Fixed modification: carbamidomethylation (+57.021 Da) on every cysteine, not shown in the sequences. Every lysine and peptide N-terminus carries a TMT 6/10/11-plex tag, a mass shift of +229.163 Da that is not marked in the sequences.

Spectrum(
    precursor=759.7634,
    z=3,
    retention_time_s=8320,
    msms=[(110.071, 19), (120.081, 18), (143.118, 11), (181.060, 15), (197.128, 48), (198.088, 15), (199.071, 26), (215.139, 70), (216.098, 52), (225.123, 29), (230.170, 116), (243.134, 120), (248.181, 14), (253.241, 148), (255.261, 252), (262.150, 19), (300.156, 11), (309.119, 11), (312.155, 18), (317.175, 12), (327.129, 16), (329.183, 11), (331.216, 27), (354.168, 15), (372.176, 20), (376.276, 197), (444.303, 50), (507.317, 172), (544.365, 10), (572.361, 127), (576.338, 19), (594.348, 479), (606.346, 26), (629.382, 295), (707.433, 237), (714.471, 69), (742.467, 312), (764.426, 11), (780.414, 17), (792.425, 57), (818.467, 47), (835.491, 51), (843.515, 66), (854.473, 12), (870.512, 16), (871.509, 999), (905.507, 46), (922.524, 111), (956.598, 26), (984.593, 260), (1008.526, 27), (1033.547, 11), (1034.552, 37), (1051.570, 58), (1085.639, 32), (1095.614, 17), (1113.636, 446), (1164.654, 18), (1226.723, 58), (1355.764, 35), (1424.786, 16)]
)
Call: TLQGLEIELQ[Deamidated]SQLSMK [0.95]
Modifications: deamidation on Q10
Elemental formula: C94[13C]8H175N21[15N]2O32S
Monoisotopic mass: 2276.2703 Da
Precursor mass error: -0.9 ppm
Matched intensity: 84%
Backbone bonds with an ion: 15 of 15
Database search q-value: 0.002
Residues the ladder does not order: none
Ion assignments:
871.509	b6
594.348	y3
1113.636	b8
742.467	b5
629.382	b4
984.593	b7
707.433	y4
376.276	y1
507.317	y2
572.361	b3
243.134	int LE
230.170	whole tag
922.524	y6
215.139	int LE-CO
714.471	a5
843.515	a6
1051.570	y7
1226.723	b9
216.098	int SQ
835.491	y5
444.303	b2
818.467	y5-NH3
1355.764	b10
1085.639	a8
225.123	int LE-H2O
331.216	b1
956.598	a7
372.176	int EIE
576.338	y3-H2O
1164.654	y8
1424.786	b11-H2O
354.168	int EIE-H2O
198.088	int SQ-H2O
329.183	int SQL
300.156	int GLE
1033.547	y7-H2O
544.365	a3

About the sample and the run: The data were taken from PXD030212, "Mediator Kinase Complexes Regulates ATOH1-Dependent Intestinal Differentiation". Organism of origin: Mus musculus. Conditions of this sample: material: small intestinal organoids. The protease used was trypsin. Acquisition instrument: Orbitrap Exploris 480.